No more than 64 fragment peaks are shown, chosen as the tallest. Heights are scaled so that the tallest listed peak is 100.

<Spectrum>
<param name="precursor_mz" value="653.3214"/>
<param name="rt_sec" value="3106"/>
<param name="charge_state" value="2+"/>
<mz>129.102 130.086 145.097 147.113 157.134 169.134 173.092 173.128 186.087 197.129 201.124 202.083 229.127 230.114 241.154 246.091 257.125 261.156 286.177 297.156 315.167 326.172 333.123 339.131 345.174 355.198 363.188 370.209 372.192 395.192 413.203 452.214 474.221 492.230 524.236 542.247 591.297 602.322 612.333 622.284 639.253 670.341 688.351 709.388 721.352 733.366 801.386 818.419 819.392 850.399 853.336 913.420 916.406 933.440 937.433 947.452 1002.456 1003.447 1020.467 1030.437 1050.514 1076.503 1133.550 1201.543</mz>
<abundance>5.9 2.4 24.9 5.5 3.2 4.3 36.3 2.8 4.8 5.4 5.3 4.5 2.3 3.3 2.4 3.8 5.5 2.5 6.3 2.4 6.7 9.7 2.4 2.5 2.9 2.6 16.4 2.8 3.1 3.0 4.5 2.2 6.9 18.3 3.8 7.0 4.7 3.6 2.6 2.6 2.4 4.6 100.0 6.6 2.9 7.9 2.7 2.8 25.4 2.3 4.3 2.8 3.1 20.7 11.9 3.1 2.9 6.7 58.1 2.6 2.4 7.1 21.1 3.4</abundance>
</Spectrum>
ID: TALSNMPVESEK (high)
PTMs: none
Formula: C54H92N14O21S
Calculated mass: 1304.6282 Da
Intensity explained: 79%
Backbone bonds with an ion: 9 of 11
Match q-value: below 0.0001
Source protein: Aminopeptidase (g.39303, A0A1B6FHQ9)
Location: 263-274
Measured neutral mass: 1304.628 Da
Order not shown by the fragments: T1-A2, S10-E11
Assigned peaks: 129.10 is y1-H2O, 130.09 is y1-NH3, 145.10 is a2, 147.11 is y1, 169.13 is internal PV-CO, 173.09 is b2, 173.13 is internal LS-CO, 197.13 is internal PV, 201.12 is internal LS, 202.08 is internal SN, 246.09 is internal NM, 286.18 is b3, 297.16 is internal LSN-H2O, 315.17 is internal LSN, 326.17 is internal PVE, 333.12 is internal SNM, 345.17 is y3-H2O, 355.20 is b4-H2O, 363.19 is y3, 413.20 is internal PVES, 474.22 is y4-H2O, 492.23 is y4, 542.25 is internal PVESE, 591.30 is y5, 670.34 is y6-H2O, 688.35 is y6, 801.39 is y7-H2O, 819.39 is y7, 916.41 is y8-NH3, 933.44 is y8, 1002.46 is y9-H2O, 1003.45 is y9-NH3, 1020.47 is y9, 1133.55 is y10

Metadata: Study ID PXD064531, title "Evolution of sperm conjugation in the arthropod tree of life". Experimental condition: organism: Cuerna striata; material: spermatostyles (pooled from several males); extract: SDS-PAGE gel slice, in-gel tryptic digest; fraction: gel slice 2. Proteins were subjected to digestion with trypsin. Instrument = Orbitrap Fusion Lumos.